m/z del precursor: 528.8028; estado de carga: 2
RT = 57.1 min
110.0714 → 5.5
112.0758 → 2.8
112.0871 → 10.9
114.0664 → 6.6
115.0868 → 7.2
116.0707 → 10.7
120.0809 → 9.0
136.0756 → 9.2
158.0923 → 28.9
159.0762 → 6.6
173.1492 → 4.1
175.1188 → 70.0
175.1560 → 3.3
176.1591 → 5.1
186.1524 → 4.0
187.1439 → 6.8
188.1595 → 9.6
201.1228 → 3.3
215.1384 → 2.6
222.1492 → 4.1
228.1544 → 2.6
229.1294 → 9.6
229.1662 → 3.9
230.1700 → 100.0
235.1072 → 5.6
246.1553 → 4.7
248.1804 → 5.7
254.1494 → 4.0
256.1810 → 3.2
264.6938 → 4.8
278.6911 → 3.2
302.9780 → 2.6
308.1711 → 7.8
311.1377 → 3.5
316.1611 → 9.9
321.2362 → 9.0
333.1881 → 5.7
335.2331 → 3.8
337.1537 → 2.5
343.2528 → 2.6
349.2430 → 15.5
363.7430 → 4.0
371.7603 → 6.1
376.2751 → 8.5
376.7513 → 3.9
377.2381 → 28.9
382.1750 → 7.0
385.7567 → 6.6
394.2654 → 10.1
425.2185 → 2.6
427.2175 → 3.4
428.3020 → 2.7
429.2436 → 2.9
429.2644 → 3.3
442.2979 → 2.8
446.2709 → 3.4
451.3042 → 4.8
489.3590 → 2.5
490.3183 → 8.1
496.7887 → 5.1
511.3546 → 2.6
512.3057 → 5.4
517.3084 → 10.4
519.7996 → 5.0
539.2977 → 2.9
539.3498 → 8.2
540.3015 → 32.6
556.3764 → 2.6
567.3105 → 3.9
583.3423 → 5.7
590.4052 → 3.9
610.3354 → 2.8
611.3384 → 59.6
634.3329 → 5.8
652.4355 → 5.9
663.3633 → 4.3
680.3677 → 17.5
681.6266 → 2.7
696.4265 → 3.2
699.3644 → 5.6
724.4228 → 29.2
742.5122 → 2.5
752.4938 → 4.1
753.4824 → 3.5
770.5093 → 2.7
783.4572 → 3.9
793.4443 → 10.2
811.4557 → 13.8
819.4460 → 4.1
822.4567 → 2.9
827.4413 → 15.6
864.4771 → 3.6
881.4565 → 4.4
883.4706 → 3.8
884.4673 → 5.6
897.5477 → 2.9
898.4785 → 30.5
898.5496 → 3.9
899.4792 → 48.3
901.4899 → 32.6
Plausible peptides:
  [TMT6plex]-FYALSAR (prob. 0.98)
Modifications: a TMT 6/10/11-plex tag on the N-terminus; Monoisotopic mass: 1055.5967 Da; Mass error: -5.3 ppm; Backbone bonds with an ion: 6 of 6; Residues the ladder does not order: none
Peaks accounted for:
  112.09 imm(R-NH3)
  120.08 imm(F)
  136.08 imm(Y)
  158.09 y1-NH3
  159.08 internal SA
  175.12 y1
  201.12 internal LS
  229.13 y2-NH3
  230.17 cleaved tag
  235.11 internal YA
  246.16 y2
  316.16 y3-NH3
  333.19 y3
  349.24 a1
  377.24 b1
  429.24 y4-NH3
  446.27 y4
  512.31 a2
  517.31 y5
  519.80 parent-H2O 2+
  540.30 b2
  583.34 a3
  611.34 b3
  680.37 y6
  696.43 a4
  724.42 b4
  783.46 a5
  793.44 b5-H2O
  811.46 b5
  864.48 b6-H2O

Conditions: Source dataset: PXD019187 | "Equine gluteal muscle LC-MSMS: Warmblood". Species of origin: Equus caballus. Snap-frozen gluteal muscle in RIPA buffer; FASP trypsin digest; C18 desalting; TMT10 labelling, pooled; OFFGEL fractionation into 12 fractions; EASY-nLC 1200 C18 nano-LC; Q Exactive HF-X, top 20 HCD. The sample: strain: Warmblood; material: gluteus medius muscle; mixed groups: myofibrillar myopathy and control horses in one TMT10 set; extract: RIPA buffer protein extract, tryptic peptides. For digestion, trypsin was used.